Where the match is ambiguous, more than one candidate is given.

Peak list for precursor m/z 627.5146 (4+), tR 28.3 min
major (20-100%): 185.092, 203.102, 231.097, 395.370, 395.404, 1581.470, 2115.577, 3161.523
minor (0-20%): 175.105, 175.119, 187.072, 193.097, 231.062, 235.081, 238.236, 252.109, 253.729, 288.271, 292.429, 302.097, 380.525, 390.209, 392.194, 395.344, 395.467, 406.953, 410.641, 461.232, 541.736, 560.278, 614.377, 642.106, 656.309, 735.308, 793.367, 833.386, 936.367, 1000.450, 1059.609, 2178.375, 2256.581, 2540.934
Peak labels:
* 203.102 = a_2
* 231.097 = b_2
* 392.194 = y_3
* 656.309 = y_5
* 793.367 = y_6
ID: TETTDDAINHNNTGDDHYTNMK, probability 60%
Measured neutral mass: 2506.029 Da

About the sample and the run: Sample origin: Schistosoma mansoni. Experimental condition: material: esophageal fragment of adult worm; time: adult, 45 days after mouse infection. Digest: trypsin. Source instrument: Q Exactive HF.